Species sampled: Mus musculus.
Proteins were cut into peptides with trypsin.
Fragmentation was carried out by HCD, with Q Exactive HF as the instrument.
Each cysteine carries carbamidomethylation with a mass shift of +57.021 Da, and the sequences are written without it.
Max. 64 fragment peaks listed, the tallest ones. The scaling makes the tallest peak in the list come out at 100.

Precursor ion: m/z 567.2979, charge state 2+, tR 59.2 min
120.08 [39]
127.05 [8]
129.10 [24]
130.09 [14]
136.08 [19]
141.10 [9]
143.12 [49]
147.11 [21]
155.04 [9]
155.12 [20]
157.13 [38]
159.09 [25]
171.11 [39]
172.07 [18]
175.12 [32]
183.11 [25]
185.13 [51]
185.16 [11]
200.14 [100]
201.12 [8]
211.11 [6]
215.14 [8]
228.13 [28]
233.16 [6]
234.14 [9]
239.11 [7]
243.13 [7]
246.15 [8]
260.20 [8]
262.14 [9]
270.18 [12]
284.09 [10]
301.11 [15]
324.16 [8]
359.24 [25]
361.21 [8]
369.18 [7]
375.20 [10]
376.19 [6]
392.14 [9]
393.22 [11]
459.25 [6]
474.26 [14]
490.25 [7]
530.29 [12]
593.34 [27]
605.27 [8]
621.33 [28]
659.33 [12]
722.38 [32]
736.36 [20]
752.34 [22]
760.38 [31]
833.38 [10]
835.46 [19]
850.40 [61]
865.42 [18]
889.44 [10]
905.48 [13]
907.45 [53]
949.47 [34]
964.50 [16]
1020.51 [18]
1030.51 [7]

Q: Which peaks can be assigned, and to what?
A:
- immonium F, 120.08
- a(2), 157.13
- y(1), 175.12
- b(2), 185.13
- y(2), 246.15
- y(3), 359.24
- y(4), 474.26
- y(5), 621.33
- y(6), 736.36
- y(7)-NH3, 833.38
- y(7), 850.40
- y(8), 949.47
- y(9), 1020.51

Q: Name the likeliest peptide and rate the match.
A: LAVNDFDLAR
Confidence: 0.99
Alternative assignments: none found

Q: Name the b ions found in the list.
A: b2.

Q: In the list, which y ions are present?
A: y1, y2, y3, y4, y5, y6, y7, y8 and y9.